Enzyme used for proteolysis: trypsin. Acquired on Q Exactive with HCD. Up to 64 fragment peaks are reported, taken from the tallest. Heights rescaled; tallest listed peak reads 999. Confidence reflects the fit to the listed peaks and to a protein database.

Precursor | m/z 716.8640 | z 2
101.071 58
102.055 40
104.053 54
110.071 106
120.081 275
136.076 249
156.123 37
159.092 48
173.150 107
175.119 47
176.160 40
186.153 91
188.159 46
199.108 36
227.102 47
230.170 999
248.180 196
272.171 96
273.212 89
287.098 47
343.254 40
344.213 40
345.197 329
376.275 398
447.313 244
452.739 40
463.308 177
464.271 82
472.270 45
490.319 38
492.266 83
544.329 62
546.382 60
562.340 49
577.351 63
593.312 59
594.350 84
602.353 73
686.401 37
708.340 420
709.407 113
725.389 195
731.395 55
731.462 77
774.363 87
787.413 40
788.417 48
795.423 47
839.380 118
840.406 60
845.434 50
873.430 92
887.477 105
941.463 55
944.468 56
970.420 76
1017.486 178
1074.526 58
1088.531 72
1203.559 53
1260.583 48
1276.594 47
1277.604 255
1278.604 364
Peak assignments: 376.275 = y1 +K[+229.1629]; 463.308 = y2 +S; 594.350 = y3 +M; 725.389 = y4 +M; 941.463 = y6 +TD; 1088.531 = y7 +F; 345.197 = b1 +[+229.1629]-D; 492.266 = b2 +F; 593.312 = b3 +T; 708.340 = b4 +D; 839.380 = b5 +M; 970.420 = b6 +M; 464.271 = a2; 104.053 = imm M; 120.081 = imm F; 230.170 = cleaved tag
Candidate peptides:
* [+229.1629]-DFTDMMSK[+229.1629]	confident, 99%
Calculated mass: 1431.7144 Da | Bond coverage: 7 of 7 | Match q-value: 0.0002 | Observed mass: 1431.713 Da